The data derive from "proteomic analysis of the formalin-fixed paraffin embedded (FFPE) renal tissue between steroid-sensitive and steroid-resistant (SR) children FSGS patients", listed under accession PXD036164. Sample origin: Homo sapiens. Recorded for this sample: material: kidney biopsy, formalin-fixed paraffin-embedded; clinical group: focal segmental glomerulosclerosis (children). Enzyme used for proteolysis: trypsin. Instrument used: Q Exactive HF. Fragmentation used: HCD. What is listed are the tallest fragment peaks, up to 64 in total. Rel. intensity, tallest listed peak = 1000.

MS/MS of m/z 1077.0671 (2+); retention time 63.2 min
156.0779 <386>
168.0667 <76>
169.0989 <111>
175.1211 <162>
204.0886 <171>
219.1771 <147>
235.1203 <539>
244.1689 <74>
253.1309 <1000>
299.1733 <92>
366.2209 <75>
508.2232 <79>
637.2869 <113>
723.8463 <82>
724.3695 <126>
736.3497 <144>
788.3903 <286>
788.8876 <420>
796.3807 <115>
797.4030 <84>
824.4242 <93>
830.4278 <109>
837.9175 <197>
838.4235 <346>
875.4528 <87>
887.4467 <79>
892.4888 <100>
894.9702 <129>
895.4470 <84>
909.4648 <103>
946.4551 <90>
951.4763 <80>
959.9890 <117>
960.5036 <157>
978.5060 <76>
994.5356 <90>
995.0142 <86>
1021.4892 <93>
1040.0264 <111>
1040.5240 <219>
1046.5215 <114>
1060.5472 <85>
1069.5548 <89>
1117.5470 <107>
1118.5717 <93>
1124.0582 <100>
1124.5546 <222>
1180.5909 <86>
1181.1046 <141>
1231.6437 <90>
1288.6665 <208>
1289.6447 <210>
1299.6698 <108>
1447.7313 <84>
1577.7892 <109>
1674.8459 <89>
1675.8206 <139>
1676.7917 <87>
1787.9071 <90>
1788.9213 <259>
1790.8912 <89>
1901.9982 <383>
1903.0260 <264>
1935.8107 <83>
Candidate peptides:
* MEIVDHALHALTDEVIIPH	0.99
Precursor mass error: +9.7 ppm
Bond coverage: 10 of 18
From protein: Catenin delta-1 (CTNND1, O60716)
Location: 487-505
Measured neutral mass: 2152.120 Da
Termini: one end was not made by the enzyme
Peak assignments: {"y1": 156.0779, "y2-H2O": 235.1203, "y2": 253.1309, "y3": 366.2209, "b13^2": 723.8463, "b14^2": 788.3903, "b14^2 M+1": 788.8876, "b7": 796.3807, "b15^2": 837.9175, "b15^2 M+1": 838.4235, "b8": 909.4648, "b9": 1046.5215, "b10": 1117.5470, "b15": 1674.8459, "b16": 1787.9071}